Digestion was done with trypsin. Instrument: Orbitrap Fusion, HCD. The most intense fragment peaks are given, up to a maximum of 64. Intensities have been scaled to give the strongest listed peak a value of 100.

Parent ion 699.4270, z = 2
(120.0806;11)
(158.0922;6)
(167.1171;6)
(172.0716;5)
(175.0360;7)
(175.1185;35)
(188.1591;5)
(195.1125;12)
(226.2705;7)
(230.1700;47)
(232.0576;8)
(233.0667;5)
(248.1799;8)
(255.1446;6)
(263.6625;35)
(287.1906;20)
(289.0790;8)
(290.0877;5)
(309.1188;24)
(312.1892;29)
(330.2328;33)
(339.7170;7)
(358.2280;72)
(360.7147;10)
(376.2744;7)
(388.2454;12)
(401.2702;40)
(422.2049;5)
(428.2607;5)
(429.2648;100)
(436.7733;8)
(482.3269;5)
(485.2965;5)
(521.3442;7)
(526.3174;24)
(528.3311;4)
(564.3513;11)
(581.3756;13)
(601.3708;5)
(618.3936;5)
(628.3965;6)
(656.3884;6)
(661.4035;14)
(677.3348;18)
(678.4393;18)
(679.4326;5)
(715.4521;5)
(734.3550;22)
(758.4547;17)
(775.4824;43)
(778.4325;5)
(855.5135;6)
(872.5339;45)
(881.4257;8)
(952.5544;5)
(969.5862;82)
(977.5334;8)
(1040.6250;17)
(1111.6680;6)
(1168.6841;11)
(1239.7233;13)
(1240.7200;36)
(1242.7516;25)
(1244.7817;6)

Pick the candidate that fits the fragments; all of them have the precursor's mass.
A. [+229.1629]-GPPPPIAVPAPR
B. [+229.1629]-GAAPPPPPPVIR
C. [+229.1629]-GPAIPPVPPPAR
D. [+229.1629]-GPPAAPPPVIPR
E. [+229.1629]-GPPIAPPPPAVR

[+229.1629]-GAAPPPPPPVIR, option B.

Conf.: 99%
Ions assigned: 175.1185 = y1, 581.3756 = y5, 339.7170 = y6++, 775.4824 = y7, 388.2454 = y7++, 872.5339 = y8, 436.7733 = y8++, 969.5862 = y9, 485.2965 = y9++, 1040.6250 = y10, 1111.6680 = y11, 287.1906 = b1, 358.2280 = b2, 429.2648 = b3, 526.3174 = b4, 158.0922 = y1-NH3, 564.3513 = y5-NH3, 661.4035 = y6-NH3, 758.4547 = y7-NH3, 855.5135 = y8-NH3, 428.2607 = y8-NH3++, 952.5544 = y9-NH3, 330.2328 = a2, 401.2702 = a3, 167.1171 = internal PP-CO, 195.1125 = internal PP, 601.3708 = internal PPPPVI, 230.1700 = intact tag